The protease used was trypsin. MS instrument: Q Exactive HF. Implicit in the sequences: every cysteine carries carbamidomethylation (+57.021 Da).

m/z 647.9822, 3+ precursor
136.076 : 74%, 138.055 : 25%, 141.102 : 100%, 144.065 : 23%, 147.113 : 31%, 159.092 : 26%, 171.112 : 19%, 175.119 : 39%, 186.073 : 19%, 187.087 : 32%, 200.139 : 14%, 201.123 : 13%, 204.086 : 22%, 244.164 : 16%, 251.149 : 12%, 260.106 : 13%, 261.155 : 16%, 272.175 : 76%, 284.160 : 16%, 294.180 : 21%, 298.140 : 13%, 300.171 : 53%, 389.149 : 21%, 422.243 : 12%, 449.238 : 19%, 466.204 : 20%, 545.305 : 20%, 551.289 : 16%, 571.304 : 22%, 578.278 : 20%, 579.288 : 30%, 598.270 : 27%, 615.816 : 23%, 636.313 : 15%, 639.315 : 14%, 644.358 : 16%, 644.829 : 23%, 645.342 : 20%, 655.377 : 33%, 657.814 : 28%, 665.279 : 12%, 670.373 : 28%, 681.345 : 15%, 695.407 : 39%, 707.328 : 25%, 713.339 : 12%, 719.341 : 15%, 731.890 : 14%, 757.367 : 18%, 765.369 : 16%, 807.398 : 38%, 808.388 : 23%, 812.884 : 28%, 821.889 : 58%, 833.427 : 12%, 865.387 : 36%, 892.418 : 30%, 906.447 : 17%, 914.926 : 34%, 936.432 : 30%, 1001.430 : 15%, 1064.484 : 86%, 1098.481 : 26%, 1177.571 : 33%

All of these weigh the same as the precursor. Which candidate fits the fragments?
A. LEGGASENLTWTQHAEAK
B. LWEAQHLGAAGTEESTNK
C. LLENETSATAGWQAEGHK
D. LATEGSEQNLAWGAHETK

Candidate B.

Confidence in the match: very strong
Marked peaks: y11 at 1064.484 | a2 at 272.175 | y16²⁺ at 821.889 | b2 at 300.171 | y8 at 865.387 | y17²⁺ at 914.926 | y12 at 1177.571 | y1 at 147.113 | y9 at 936.432 | y13²⁺ at 657.814 | y16-H2O²⁺ at 812.884 | immonium W at 159.092 | y6 at 707.328 | y5 at 578.278 | internal EAQH at 466.204 | y4 at 449.238 | y15²⁺ at 757.367 | y2 at 261.155 | b6 at 765.369 | y14-NH3²⁺ at 713.339